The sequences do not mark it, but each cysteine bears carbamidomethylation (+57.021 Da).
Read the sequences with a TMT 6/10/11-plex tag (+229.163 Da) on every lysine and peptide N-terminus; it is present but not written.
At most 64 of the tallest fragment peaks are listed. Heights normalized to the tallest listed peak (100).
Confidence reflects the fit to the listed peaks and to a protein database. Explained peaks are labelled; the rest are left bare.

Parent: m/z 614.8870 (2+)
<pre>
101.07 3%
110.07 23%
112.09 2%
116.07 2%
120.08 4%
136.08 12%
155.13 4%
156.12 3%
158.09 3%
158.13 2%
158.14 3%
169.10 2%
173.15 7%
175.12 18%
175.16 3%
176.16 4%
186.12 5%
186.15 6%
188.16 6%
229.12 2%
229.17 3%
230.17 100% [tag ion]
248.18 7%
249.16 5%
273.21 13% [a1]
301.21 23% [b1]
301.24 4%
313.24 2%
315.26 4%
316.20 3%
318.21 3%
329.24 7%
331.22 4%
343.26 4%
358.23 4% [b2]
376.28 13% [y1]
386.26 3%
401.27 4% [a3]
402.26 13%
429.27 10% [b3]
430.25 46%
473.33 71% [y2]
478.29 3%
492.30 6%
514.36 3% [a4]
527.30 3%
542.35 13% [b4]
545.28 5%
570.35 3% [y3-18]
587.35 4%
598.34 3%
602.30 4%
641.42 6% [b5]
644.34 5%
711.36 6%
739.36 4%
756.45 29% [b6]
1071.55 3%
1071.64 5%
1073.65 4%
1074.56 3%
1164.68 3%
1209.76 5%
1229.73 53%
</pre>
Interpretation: AGALVDPK - 99%
Modifications: only the fixed ones | Molecular formula: C50[13C]8H99N11[15N]2O15 | Precursor error: +0.1 ppm | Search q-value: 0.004 | Protein match: Histone-lysine N-methyltransferase EHMT1 (EHMT1, Q9H9B1) | Residues: 828-835 | Observed mass: 1227.759 Da | Order taken from the database: none

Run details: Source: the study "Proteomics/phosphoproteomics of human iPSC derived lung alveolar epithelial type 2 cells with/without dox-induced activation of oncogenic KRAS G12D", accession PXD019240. The biological material was derived from Homo sapiens. Sample conditions: strain: iPSC line with NKX2-1 GFP and SFTPC tdTomato reporters; material: iPSC-derived alveolar epithelial type 2 cells; genotype: doxycycline-inducible KRAS G12D in AAVS1; extract: whole proteome; tmt mix: doxycycline vs vehicle. The enzyme used for digestion was trypsin. The instrument used was Q Exactive HF-X. Processing: isotope clusters collapsed and converted to charge 1; other peaks left as measured.